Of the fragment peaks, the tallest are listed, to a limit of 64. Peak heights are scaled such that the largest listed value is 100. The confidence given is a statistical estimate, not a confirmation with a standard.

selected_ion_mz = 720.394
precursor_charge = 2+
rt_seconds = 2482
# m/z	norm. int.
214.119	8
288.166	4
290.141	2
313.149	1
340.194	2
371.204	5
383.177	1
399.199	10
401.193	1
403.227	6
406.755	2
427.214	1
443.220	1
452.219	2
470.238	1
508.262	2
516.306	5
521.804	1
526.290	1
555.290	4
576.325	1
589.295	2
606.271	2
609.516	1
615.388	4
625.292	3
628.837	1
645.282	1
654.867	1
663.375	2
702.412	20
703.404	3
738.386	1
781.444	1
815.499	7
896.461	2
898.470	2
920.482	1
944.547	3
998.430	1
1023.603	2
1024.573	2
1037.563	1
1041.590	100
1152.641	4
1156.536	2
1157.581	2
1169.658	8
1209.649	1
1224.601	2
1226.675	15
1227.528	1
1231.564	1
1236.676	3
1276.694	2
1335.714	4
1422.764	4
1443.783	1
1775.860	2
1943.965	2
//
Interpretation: NVGQPEISVILDR
Probability: 0.99
Other possibilities: n/a
PTMs: none
Calculated monoisotopic mass: 1438.7780 Da
Cleavages seen: 11 of 12
Precursor neutral mass: 1438.773 Da
Annotation:
b2: 214.119
y2: 290.141
a4: 371.204
b4: 399.199
y3: 403.227
y4: 516.306
internal PEISV: 526.290
y10-H2O^2: 576.325
y5: 615.388
b6: 625.292
y12-NH3^2: 654.867
y12^2: 663.375
y6: 702.412
b7: 738.386
y7: 815.499
y8: 944.547
y9-H2O: 1023.603
y9-NH3: 1024.573
b10: 1037.563
y9: 1041.590
y10-NH3: 1152.641
y10: 1169.658
y11-NH3: 1209.649
y11: 1226.675

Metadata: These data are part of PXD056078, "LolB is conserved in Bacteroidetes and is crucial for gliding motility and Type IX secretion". The sample was prepared from Flavobacterium johnsoniae. Digestion: trypsin. Source instrument: timsTOF Pro.